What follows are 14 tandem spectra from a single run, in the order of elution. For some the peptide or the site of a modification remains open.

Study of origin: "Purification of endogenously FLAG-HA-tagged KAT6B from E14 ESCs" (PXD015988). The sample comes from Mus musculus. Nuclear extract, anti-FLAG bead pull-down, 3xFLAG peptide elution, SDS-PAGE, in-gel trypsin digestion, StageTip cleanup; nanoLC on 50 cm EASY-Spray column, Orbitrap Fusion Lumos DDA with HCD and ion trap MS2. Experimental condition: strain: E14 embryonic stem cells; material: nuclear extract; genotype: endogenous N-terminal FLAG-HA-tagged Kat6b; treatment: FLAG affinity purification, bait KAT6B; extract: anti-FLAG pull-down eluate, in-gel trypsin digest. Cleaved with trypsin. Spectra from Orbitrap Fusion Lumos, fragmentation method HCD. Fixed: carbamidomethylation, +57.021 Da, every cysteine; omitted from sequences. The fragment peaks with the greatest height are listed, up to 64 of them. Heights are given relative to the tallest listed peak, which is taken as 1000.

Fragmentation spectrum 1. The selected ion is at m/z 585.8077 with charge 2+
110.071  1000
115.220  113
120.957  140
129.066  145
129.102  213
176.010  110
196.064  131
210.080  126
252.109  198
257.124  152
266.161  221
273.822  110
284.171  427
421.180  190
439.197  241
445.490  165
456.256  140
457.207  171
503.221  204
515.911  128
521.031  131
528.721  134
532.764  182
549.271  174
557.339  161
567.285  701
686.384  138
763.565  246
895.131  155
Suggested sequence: AGQEVEPGQKK (0.90)
Calculated mass: 1169.6041 Da
Precursor mass error: -2.7 ppm
Explained intensity: 13%
Ion assignments: b2 = 129.066, y1-H2O = 129.102, b3 = 257.124, y5 = 557.339, y6 = 686.384

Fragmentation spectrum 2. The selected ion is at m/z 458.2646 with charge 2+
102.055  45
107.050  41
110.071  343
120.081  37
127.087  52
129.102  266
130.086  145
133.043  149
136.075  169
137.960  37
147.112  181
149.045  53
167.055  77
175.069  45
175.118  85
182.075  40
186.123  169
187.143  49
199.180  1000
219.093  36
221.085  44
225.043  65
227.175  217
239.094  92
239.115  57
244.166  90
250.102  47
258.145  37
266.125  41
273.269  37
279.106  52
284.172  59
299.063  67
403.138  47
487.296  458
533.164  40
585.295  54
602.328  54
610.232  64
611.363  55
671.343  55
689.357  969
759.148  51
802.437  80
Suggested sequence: LLSDSRPK (0.99)
Calculated mass: 914.5185 Da
Precursor mass error: -4.2 ppm
Explained intensity: 61%
Ion assignments: y1-H2O = 129.102, y1-NH3 = 130.086, y1 = 147.112, a2 = 199.180, b2 = 227.175, y2 = 244.166, y4 = 487.296, y5-NH3 = 585.295, y5 = 602.328, y6-H2O = 671.343, y6 = 689.357, y7 = 802.437

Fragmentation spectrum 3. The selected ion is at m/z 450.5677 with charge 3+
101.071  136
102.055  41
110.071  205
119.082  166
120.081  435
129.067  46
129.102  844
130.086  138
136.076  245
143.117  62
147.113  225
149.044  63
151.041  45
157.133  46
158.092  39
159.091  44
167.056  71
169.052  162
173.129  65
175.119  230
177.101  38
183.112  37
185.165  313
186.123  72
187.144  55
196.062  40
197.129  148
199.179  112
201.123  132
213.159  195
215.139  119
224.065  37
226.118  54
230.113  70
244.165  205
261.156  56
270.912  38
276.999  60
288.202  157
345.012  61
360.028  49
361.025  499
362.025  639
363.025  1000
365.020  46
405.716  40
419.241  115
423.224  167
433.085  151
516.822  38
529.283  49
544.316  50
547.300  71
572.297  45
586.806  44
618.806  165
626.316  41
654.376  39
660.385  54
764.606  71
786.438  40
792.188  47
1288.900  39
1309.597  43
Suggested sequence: IGKDEM(ox)LQMIR (0.90)
Calculated mass: 1348.6843 Da
Precursor mass error: -2.2 ppm
Explained intensity: 13%
Ion assignments: Imm-Q = 101.071, Imm-E = 102.055, a2 = 143.117, y1-NH3 = 158.092, y1 = 175.119, y2 = 288.202, y3 = 419.241, y4 = 547.300, y10-CH4SO(2+) = 586.806, y10(2+) = 618.806, b6-CH4SO = 626.316, y5 = 660.385

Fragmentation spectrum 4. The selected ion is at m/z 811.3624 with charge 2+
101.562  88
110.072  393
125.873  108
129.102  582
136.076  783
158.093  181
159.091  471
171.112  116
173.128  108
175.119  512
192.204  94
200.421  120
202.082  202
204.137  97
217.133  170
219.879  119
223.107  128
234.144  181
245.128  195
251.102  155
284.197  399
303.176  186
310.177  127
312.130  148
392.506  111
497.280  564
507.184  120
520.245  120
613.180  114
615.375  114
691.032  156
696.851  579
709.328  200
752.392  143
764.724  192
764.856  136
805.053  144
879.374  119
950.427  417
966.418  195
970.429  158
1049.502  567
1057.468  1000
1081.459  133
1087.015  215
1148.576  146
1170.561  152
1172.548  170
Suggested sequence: YSSNLSNFNYEQR (0.99)
Calculated mass: 1620.7168 Da
Precursor mass error: -4.1 ppm
Explained intensity: 30%
Ion assignments: Imm-Y = 136.076, y1-NH3 = 158.093, y1 = 175.119, a2 = 223.107, b2 = 251.102, y2 = 303.176, y5 = 709.328, y7 = 970.429, y8 = 1057.468, y9 = 1170.561

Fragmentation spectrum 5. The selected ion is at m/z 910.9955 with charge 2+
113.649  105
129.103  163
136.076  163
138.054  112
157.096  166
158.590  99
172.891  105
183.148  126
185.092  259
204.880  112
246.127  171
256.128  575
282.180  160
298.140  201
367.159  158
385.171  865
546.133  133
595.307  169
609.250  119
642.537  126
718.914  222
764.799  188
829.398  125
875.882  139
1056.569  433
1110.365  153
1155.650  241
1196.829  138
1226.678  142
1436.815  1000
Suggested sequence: SPAEPIAVQNNQQLALK (0.90)
Calculated mass: 1819.9792 Da
Precursor mass error: -1.5 ppm
Explained intensity: 69%
Ion assignments: y1-H2O = 129.103, a2 = 157.096, b2 = 185.092, b3 = 256.128, PIA internal = 282.180, PAE internal = 298.140, b4-H2O = 367.159, b4 = 385.171, b6 = 595.307, y13(2+) = 718.914, y9 = 1056.569, y10 = 1155.650, y11 = 1226.678, y13 = 1436.815

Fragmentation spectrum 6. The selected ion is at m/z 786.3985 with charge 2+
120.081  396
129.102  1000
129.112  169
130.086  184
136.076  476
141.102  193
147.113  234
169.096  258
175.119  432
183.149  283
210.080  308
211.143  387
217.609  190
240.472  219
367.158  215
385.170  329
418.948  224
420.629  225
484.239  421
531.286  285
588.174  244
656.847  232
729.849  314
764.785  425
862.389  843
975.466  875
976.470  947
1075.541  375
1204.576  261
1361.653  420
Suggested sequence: IPASEVLTDDDLQR (0.90)
Calculated mass: 1570.7839 Da
Precursor mass error: -0.9 ppm
Explained intensity: 50%
Ion assignments: Imm-R = 129.112, y1 = 175.119, a2 = 183.149, b2 = 211.143, PASE internal = 385.170, PASEV internal = 484.239, y4 = 531.286, y13(2+) = 729.849, y7 = 862.389, y8 = 975.466, y8 13C = 976.470, y12 = 1361.653

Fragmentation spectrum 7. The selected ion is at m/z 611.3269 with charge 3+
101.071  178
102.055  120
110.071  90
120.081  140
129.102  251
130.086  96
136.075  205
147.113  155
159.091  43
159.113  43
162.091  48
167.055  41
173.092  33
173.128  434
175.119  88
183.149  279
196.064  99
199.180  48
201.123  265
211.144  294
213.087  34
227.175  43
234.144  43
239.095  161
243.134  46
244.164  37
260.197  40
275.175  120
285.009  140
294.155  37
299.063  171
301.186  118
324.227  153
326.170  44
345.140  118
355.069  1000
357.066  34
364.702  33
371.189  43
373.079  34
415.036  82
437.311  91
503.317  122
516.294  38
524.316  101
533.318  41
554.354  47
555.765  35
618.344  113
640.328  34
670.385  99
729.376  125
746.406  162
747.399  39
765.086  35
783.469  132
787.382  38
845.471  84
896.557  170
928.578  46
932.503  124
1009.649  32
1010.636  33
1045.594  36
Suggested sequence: TVSEQLELSVQDGSVLK (0.99)
Calculated mass: 1830.9575 Da
Precursor mass error: +0.8 ppm
Explained intensity: 35%
Ion assignments: Imm-Q = 101.071, Imm-E = 102.055, y1-H2O = 129.102, y1-NH3 = 130.086, y1 = 147.113, a2 = 173.128, b2 = 201.123, y2 = 260.197, SEQ internal = 345.140, y7-H2O(2+) = 364.702, EQL internal = 371.189, y5 = 503.317, y6 = 618.344, b6-H2O = 640.328, y7-NH3 = 729.376, y7 = 746.406, b7 = 787.382, y8 = 845.471, y9 = 932.503, y10 = 1045.594

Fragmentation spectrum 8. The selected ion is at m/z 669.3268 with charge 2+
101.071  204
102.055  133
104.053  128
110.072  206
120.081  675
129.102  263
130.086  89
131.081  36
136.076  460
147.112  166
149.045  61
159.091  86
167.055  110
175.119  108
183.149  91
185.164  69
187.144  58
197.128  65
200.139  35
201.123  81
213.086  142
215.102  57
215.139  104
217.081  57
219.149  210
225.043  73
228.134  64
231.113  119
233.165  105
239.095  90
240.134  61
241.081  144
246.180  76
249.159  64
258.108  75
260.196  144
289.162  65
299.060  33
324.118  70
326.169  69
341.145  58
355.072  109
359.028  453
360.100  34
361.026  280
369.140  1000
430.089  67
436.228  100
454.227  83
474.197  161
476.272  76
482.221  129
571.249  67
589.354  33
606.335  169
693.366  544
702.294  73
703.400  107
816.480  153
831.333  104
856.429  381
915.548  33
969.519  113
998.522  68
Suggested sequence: (pyro)-QEQLYSGLFNR (0.99)
Calculated mass: 1336.6412 Da
Precursor mass error: -1.6 ppm
Explained intensity: 49%
Ion assignments: Imm-Q = 101.071, Imm-E = 102.055, Imm-F = 120.081, Imm-Y = 136.076, y1 = 175.119, a2 = 213.086, b2 = 241.081, EQ internal = 258.108, y2 = 289.162, a3 = 341.145, b3 = 369.140, y3 = 436.228, a4 = 454.227, b4 = 482.221, y5 = 606.335, y6 = 693.366, y7 = 856.429, y8 = 969.519

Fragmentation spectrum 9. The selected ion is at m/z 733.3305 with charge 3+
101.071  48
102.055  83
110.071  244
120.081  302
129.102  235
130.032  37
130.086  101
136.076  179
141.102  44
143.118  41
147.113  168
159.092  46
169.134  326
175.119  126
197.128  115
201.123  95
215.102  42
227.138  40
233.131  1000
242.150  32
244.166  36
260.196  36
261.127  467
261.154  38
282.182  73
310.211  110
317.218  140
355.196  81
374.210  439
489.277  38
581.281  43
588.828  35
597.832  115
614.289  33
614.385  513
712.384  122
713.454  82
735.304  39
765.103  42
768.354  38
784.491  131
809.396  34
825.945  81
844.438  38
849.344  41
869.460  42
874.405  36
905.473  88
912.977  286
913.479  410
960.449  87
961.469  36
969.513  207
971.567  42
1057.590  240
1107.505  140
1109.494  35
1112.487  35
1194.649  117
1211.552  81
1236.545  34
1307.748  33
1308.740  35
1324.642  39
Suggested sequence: GHAADGPENLEFSSFMFWR (0.90)
Calculated mass: 2196.9687 Da
Precursor mass error: +0.4 ppm
Explained intensity: 14%
Ion assignments: Imm-E = 102.055, Imm-H = 110.071, Imm-F = 120.081, Imm-W = 159.092, y1 = 175.119, b8 = 735.304, b9 = 849.344, y7 = 960.449, y8 = 1107.505, y9 = 1236.545
Likely also present: M(ox)LISSEDVLHSWAVPSLGLK [z=3] - y1 = 147.113, y2 = 260.196, b2 = 261.127, y3 = 317.218, b3 = 374.210, y6 = 614.385, y7 = 713.454, y8 = 784.491, y12 = 1307.748

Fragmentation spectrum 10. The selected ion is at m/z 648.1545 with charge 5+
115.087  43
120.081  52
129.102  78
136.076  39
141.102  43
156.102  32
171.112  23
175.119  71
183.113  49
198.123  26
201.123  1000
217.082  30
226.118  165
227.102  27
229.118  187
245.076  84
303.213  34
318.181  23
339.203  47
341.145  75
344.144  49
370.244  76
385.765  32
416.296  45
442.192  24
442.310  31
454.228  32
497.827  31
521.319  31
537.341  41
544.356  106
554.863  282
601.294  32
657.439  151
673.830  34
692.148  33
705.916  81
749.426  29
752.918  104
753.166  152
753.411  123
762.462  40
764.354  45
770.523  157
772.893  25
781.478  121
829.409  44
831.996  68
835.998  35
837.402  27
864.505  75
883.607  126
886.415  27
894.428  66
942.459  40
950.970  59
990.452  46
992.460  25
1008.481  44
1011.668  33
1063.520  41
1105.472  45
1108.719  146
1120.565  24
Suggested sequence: LCNYLSHHLTISPQSGNFRQLLLQRLK (0.60); or another sequence or form (0.40)
Ion assignments: Imm-F = 120.081, y1-H2O = 129.102, Imm-Y = 136.076, y6(2+) = 385.765, y3 = 416.296, y7(2+) = 442.310, y8-NH3(2+) = 497.827, y4 = 544.356, y5 = 657.439, y6 = 770.523, y7 = 883.607, y8 = 1011.668

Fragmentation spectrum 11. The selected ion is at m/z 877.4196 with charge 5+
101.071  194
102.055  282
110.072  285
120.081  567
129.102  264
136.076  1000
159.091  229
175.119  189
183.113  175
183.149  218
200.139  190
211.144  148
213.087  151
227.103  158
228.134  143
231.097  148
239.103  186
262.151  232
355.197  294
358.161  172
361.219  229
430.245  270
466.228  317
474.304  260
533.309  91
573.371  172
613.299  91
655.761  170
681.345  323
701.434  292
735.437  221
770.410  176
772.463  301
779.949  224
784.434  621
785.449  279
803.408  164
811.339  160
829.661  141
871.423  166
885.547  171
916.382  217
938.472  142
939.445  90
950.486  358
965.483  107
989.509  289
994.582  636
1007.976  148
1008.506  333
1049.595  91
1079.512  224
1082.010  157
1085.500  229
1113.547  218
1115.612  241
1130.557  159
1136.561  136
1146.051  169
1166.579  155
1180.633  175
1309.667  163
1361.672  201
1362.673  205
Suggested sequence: QVLVHWGFYPDSYDTWVHSNDVDAEIEDAPIPEKPWK (0.60); or another sequence or form (0.40)
Ion assignments: a1 = 101.071, Imm-E = 102.055, Imm-H = 110.072, Imm-F = 120.081, y1-H2O = 129.102, Imm-Y = 136.076, Imm-W = 159.091, a2 = 200.139, b2 = 228.134, y6(3+) = 262.151, PEK internal = 355.197, IED internal = 358.161, y3 = 430.245, y9(2+) = 533.309, y6 = 784.434, b7-NH3 = 803.408, b8-NH3 = 950.486, y8 = 994.582, b9-NH3 = 1113.547, b9 = 1130.557, y20-H2O(2+) = 1136.561, y10 = 1180.633, y11 = 1309.667

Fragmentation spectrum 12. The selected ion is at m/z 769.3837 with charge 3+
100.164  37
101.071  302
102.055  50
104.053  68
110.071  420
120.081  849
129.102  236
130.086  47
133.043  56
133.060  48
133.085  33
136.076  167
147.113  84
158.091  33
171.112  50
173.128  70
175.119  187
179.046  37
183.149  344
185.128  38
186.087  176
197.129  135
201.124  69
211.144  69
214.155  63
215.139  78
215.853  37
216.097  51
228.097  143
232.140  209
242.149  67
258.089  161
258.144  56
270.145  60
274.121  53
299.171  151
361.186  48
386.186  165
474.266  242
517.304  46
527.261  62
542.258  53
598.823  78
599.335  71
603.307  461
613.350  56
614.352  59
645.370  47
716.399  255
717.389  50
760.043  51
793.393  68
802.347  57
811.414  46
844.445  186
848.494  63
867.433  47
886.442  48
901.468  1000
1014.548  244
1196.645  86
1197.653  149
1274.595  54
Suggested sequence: GSTVNTMQISCLLGQIELEGR (0.90)
Calculated mass: 2305.1406 Da
Precursor mass error: -4.9 ppm
Explained intensity: 45%
Ion assignments: Imm-Q = 101.071, Imm-E = 102.055, Imm-M = 104.053, Imm-C(cam) = 133.043, y1-NH3 = 158.091, y1 = 175.119, b3-H2O = 228.097, y2 = 232.140, LGQ internal = 299.171, y3 = 361.186, y4 = 474.266, b6-H2O = 542.258, y5 = 603.307, y6 = 716.399, b8-NH3 = 802.347, y7 = 844.445, y8 = 901.468, y9 = 1014.548, b12-H2O = 1274.595

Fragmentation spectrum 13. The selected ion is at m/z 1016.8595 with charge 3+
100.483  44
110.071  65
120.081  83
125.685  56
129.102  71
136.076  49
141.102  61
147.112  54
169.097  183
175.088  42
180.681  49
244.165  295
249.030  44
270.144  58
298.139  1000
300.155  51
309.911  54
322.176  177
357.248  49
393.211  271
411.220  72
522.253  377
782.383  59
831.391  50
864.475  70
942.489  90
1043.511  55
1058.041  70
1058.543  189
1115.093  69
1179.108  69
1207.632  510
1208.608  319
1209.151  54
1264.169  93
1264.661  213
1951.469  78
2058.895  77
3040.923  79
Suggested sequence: (pyro)-QLPAEIGELCNLITLDVAHNQLEHLPK (0.90)
Calculated mass: 3047.5750 Da
Precursor mass error: -6.0 ppm
Explained intensity: 66%
Ion assignments: Imm-H = 110.071, y1-H2O = 129.102, y1 = 147.112, y2 = 244.165, PAE internal = 298.139, EIG internal = 300.155, b3 = 322.176, y3 = 357.248, b4 = 393.211, LPAE internal = 411.220, b5 = 522.253, y15(2+) = 864.475, y18(2+) = 1058.041, y20(2+) = 1179.108, y21(2+) = 1207.632, y22(2+) = 1264.169, y22(2+) 13C = 1264.661

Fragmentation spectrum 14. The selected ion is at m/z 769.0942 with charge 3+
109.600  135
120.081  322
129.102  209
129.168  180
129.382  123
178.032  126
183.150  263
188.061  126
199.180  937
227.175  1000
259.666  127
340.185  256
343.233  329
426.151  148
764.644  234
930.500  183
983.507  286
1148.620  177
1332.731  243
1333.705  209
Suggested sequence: LLLPLEYMAIFALCAKDPVK (0.90)
Calculated mass: 2304.2626 Da
Precursor mass error: -0.8 ppm
Explained intensity: 70%
Ion assignments: Imm-F = 120.081, y1-H2O = 129.102, a2 = 199.180, b2 = 227.175, PLE internal = 340.185, y3 = 343.233, y8 = 930.500, y17(2+) = 983.507, y10 = 1148.620, y12 = 1332.731